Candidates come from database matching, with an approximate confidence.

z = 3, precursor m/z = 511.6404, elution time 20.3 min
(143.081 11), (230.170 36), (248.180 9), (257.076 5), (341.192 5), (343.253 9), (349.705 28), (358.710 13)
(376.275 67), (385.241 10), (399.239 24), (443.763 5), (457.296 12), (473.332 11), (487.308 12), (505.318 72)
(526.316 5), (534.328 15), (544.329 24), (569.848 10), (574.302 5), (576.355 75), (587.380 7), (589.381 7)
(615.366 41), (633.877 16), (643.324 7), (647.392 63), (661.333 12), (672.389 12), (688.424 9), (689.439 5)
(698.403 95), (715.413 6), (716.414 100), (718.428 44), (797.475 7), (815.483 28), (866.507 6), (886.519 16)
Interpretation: [TMT6plex]-INSATVAAAEK[TMT6plex] (near certain, 99%)
Chemical formula: C61[13C]8H119N15[15N]2O21; Monoisotopic mass: 1531.8976 Da; Error: +1.2 ppm; Share of listed intensity explained: 76%; Backbone bonds with an ion: 10 of 10; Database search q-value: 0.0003
Peak identities: 716.41 -> b5, 698.40 -> b5-H2O, 576.36 -> y3, 505.32 -> y2, 376.28 -> y1, 647.39 -> y4, 718.43 -> y5, 615.37 -> b4, 230.17 -> cleaved tag, 815.48 -> b6, 544.33 -> b3, 886.52 -> b7, 487.31 -> y2-H2O, 457.30 -> b2, 143.08 -> int AA, 343.25 -> b1, 797.48 -> b6-H2O, 526.32 -> b3-H2O

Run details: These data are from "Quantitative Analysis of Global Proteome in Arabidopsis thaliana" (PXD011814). The sample analysed here came from Arabidopsis thaliana. The sample: material: seedling. Cleaved with trypsin. Which instrument and fragmentation? Q Exactive and HCD.